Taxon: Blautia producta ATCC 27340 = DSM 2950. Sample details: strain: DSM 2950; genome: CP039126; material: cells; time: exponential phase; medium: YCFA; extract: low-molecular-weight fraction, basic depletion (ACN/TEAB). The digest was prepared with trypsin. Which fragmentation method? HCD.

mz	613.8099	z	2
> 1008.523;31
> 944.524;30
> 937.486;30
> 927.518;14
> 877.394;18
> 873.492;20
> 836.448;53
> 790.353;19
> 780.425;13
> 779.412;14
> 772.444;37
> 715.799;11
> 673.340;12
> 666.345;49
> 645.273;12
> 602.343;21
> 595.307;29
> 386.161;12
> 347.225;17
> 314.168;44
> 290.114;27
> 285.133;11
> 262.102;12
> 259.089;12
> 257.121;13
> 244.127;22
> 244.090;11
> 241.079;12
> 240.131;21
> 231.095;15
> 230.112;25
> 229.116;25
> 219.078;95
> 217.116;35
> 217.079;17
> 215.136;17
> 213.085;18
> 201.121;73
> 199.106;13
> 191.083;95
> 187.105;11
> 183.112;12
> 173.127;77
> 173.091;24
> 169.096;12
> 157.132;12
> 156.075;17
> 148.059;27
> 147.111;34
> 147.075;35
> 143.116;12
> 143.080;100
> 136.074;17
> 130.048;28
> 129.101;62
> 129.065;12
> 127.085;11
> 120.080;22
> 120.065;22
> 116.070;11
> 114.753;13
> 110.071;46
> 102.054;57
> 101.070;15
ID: SMATGLATM(+15.99)VTK [0.99]
Modifications: oxidation on M9
Molecular formula: C50H91N13O18S2
Theoretical neutral mass: 1225.6046 Da
Precursor error: +0.5 ppm
Matched intensity: 36%
Bond coverage: 7 of 11
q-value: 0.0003
Source protein: DUF4355 domain-containing protein (GXM18_17880, A0ABX6JAN9)
Location: 120-131
Taxon: Blautia producta
Precursor neutral mass: 1225.605 Da
Peak labels: b2 219.078 | a2 191.083 | y1-H2O 129.101 | y8 836.448 | y6 666.345 | y8-CH4SO 772.444 | y1 147.111 | y10 1008.523 | y9 937.486 | y5 595.307 | b3 290.114 | internal ATG 230.112 | y6-CH4SO 602.343 | y9-CH4SO 873.492 | y3 347.225